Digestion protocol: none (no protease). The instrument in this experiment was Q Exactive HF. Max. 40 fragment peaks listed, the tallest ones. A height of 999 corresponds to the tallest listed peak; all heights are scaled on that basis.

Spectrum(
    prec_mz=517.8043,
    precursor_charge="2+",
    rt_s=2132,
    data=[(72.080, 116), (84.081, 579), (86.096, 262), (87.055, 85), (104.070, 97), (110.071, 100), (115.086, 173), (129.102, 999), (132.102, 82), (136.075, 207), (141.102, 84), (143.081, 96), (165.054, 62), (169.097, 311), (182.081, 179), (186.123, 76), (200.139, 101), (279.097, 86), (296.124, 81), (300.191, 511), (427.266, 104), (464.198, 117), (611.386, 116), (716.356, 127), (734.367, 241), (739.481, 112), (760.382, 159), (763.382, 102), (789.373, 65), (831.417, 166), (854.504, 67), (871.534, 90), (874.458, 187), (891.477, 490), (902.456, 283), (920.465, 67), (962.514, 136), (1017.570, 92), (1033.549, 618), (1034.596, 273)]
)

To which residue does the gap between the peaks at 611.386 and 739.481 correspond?
Peak-to-peak difference 128.095; matches lysine (K), residue mass 128.095.

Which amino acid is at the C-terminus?
That is tyrosine (Y).

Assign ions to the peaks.
182.081 y1 +Y, 296.124 y2 +N, 200.139 b2 +KA, 427.266 b4 +NL, 611.386 b6 +AL, 739.481 b7 +K, 279.097 y2-NH3, 1034.596 precursor, 84.081 imm(K-NH3), 86.096 imm(L/I), 87.055 imm(N), 136.075 imm(Y)

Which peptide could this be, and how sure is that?
KANLALKNY
Posterior probability: 0.90
Alternative assignments: EIVRLKNY (0.05)

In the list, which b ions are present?
b2, b4, b6 and b7.

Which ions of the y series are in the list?
y1 and y2.